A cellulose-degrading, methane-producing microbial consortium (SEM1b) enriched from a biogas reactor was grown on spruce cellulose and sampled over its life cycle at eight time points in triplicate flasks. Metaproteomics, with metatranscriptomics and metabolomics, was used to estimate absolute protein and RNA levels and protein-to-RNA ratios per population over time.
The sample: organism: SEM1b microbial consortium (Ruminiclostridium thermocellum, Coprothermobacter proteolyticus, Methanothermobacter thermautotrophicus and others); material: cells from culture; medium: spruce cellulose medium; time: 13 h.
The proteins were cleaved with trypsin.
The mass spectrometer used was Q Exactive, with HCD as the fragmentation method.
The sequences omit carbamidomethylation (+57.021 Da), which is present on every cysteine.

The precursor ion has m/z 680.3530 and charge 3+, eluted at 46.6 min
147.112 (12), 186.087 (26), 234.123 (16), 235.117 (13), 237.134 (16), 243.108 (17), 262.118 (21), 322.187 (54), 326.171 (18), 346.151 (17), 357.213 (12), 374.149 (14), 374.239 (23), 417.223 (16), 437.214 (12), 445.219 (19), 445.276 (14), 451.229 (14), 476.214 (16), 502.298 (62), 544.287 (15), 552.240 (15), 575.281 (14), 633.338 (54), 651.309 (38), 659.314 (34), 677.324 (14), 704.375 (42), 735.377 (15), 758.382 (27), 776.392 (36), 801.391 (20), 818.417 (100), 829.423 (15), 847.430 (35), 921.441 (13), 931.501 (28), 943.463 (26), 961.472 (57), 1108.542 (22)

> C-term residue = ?
Lysine, symbol K.

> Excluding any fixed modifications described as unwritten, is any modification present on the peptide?
Negative.

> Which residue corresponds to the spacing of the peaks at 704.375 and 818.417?
The observed gap, 114.042, agrees with the residue mass of asparagine (N), 114.043.

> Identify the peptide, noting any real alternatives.
* EPHVVDVANFLNAMGANIK, probability 99%

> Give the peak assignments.
y1 147.112
y3 374.239
y4 445.276
y5 502.298
y6 633.338
y7 704.375
y8 818.417
y9 931.501
b6 677.324
b7 776.392
b8 847.430
b9 961.472
b10 1108.542
y3-NH3 357.213
y8-NH3 801.391
b3-H2O 346.151
b4-H2O 445.219
b5-H2O 544.287
b6-H2O 659.314
b7-H2O 758.382
b8-H2O 829.423
b9-H2O 943.463
AN internal 186.087
NF-CO internal 234.123
PH internal 235.117
HV internal 237.134
GAN internal 243.108
NF internal 262.118
NAMG internal 374.149
HVVD internal 451.229